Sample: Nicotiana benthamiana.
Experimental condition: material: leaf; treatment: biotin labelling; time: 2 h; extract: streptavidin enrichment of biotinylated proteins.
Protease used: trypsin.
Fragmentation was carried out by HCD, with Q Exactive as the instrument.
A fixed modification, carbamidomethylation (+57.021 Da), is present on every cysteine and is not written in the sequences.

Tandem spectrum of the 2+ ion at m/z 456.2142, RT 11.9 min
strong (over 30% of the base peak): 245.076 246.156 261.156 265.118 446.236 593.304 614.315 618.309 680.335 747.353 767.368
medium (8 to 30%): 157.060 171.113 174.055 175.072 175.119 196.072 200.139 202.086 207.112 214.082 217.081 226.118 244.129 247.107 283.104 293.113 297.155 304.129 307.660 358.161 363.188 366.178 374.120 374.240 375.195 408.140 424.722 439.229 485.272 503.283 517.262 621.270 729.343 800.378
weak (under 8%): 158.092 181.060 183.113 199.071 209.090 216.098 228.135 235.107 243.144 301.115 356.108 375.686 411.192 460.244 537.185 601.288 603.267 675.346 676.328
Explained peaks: 175.119 (y(1)) | 246.156 (y(2)) | 375.195 (y(3)) | 446.236 (y(4)) | 593.304 (y(5)) | 297.155 (y(5) 2+) | 680.335 (y(6)) | 767.368 (y(7)) | 158.092 (y(1)-NH3) | 214.082 (b(3)-H2O) | 301.115 (b(4)-H2O)
Rank 1: GSSSFAEAR - 0.99
Mods: none | Monoisotopic mass: 910.4145 Da | Explained intensity: 32% | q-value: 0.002 | Residues whose order the peaks leave open: G1-S2